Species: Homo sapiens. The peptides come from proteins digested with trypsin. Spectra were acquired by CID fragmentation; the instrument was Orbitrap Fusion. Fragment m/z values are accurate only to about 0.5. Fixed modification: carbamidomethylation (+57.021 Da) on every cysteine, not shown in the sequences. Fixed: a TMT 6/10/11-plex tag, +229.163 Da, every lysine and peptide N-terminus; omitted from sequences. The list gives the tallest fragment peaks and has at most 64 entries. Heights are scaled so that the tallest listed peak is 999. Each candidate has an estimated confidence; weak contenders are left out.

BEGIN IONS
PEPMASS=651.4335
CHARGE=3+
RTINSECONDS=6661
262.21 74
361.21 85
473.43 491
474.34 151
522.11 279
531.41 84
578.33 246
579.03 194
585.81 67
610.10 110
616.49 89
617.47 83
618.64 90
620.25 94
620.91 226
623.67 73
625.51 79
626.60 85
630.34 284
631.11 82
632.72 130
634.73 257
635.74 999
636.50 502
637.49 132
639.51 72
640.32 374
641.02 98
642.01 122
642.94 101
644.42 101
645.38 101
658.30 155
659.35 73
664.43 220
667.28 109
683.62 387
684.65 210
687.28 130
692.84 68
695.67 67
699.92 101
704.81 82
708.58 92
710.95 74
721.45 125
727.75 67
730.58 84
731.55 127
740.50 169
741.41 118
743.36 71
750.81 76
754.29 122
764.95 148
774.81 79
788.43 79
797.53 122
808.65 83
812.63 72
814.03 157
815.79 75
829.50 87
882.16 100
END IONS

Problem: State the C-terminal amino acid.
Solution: K, that is, lysine.

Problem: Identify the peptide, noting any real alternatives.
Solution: KSGVVLLNPIPK
Estimated confidence: 0.98

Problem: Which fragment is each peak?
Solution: y2 +PK 473.43; y5 +NPI 797.53; y10(2+) 640.32; b3 +KSG 731.55; b6(2+) +VVL 522.11; b8(2+) +LN 635.74; b10(2+) +PI 740.50; b4-H2O 812.63; y4 or y11(2+) 683.62; y2 iso1 474.34

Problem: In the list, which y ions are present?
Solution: y2, y5 and y10.

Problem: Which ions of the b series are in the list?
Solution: b3, b6, b8 and b10.

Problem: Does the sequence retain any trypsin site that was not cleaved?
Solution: 1: after K1.

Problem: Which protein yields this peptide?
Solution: Tyrosine-protein kinase Fer (FER, P16591), residues 541 to 552.